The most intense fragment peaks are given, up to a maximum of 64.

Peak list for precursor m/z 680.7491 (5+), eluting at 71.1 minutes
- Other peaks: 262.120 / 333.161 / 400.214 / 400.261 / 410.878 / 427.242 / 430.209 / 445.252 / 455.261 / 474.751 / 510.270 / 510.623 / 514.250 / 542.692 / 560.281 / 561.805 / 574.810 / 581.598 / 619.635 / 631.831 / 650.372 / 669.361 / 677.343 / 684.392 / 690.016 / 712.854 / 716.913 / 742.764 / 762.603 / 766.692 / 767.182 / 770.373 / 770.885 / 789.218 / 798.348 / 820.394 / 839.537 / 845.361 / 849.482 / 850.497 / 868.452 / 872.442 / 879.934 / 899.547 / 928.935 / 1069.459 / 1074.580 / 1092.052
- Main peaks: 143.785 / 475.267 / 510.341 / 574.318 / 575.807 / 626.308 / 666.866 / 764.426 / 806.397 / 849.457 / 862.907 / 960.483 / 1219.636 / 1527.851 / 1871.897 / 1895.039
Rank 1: FNAPLFLSHPHFYNADPVLAEAVSGLHPNPK
Estimated confidence: 90%
Modifications: none
Molecular formula: C160H231N41O42
Monoisotopic mass: 3398.7200 Da
Precursor mass error: -3.2 ppm
Bonds covered: 9 of 30
From protein: Scavenger receptor class B member 1 (SCARB1, O18824)
Position in protein: 336-366
Observed mass: 3398.709 Da
Order not fixed by the main ion series: F1-N2, L5-D16, P17-V18, E21-V23, S24-H27, P28-K31
Labelled peaks: b2 = 262.120, b3 = 333.161, b4 = 430.209, y4 = 455.261, y11++ = 574.810, y13++ = 666.866, p-NH3^5 = 677.343, b18+++ = 690.016, y8 = 849.457, y12 = 1219.636, b16 = 1871.897

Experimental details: The sample was obtained from Bos taurus. The study examines the gut microbiome of a herd of rewilded cattle foraging on forest plants, grasses and seaweeds, using metagenomics, metaproteomics and plant DNA sequencing. Faecal samples from one collection period were analysed by metaproteomics to see which forages are digested and how microbial functions look. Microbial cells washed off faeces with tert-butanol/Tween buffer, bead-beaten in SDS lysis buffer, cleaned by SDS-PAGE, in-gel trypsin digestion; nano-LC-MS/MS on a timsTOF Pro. The sample: material: feces; setting: rewilded free-ranging herd, forest and coastal foraging; extract: microbial cell protein, in-gel tryptic digest. Peptides were generated by digestion with trypsin. Instrument | timsTOF Pro.